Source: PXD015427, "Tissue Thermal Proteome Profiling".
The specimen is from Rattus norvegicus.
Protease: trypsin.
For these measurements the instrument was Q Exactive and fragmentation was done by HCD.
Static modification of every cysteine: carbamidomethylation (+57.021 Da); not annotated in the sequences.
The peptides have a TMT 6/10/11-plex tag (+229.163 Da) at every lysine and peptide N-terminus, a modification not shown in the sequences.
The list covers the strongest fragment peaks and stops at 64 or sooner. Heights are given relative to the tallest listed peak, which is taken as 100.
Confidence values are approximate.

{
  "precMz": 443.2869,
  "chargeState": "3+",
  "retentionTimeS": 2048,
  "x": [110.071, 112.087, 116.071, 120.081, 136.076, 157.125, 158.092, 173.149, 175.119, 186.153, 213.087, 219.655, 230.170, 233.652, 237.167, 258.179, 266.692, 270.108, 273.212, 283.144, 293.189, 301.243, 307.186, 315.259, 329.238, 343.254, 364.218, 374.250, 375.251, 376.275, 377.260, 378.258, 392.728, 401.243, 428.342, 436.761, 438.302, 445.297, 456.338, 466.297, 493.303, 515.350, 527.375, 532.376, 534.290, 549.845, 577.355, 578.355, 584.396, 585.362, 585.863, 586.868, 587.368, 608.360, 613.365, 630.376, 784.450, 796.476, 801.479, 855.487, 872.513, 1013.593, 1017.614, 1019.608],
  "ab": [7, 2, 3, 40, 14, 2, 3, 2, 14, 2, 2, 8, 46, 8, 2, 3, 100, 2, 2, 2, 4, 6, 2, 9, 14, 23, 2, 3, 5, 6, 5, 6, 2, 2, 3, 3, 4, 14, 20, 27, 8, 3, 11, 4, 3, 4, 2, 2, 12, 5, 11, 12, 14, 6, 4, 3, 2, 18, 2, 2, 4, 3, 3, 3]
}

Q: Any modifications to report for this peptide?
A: None.

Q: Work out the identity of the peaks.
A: y1+ (175.119), y2+ (532.376), y2++ (266.692), y5+ (801.479), y5++ (401.243), y6+ (872.513), y6++ (436.761), y7++ (493.303), b1+ (343.254), b2+ (456.338), b3+ (527.375), b4+ (584.396), b6+ (796.476), y1-NH3+ (158.092), y2-NH3+ (515.350), y2-NH3++ (258.179), y3-NH3+ (630.376), y4-NH3++ (364.218), y5-NH3+ (784.450), y5-NH3++ (392.728), y6-NH3+ (855.487), a1+ (315.259), a2+ (428.342), internal PD (213.087), internal GPD (270.108), R-NH3 immonium (112.087), intact tag (230.170)

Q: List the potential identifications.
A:
1. LIAGPDKR, probability 99%

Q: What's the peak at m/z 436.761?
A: The signal at m/z 436.761 corresponds to y6++, namely the last 6 residues (AGPDKR), charge 2+.